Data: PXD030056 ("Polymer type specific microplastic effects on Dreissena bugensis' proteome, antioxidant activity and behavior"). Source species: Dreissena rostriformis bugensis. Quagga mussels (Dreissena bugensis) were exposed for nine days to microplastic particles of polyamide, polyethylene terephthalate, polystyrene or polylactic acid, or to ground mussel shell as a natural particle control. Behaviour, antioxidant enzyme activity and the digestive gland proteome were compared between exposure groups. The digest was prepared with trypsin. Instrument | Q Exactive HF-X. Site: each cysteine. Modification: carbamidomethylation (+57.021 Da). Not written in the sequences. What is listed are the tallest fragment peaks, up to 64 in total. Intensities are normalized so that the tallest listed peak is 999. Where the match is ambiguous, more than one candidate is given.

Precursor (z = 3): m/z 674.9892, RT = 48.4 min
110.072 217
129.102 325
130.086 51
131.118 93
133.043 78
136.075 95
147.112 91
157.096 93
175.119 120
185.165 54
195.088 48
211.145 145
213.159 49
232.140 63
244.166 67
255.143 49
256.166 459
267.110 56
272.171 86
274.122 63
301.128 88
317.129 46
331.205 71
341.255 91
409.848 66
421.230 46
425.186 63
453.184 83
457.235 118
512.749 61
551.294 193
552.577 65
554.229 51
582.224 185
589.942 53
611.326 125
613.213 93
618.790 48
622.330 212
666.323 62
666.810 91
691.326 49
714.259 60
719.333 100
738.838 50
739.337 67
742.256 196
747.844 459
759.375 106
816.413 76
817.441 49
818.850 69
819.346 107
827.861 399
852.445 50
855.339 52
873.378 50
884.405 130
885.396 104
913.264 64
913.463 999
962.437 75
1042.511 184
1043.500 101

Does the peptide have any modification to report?
Modifications to report: none.

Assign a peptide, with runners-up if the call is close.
{"VGVLCGGGSGHEPGHAGYVGR": "confident"}

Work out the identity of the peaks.
175.119 is y1 | 232.140 is y2 | 331.205 is y3 | 551.294 is y5 | 622.330 is y6 | 816.413 is y8 | 913.463 is y9 | 457.235 is y9^2 | 1042.511 is y10 | 618.790 is y12^2 | 719.333 is y15^2 | 747.844 is y16^2 | 827.861 is y17^2 | 884.405 is y18^2 | 962.437 is y20^2 | 157.096 is b2 | 256.166 is b3 | 512.749 is y10-H2O^2 | 738.838 is y16-H2O^2 | 739.337 is y16-NH3^2 | 818.850 is y17-H2O^2 | 819.346 is y17-NH3^2 | 129.102 is a2 | 185.165 is VL-CO internal | 195.088 is GH internal | 213.159 is VL internal | 267.110 is HE internal | 274.122 is LC internal | 110.072 is immonium H | 133.043 is immonium C(cam) | 136.075 is immonium Y

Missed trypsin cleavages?
Missed sites: 0.

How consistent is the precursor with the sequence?
Using the theoretical m/z of 674.9903, one obtains an error of -1.6 ppm.

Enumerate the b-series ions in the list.
b2 and b3.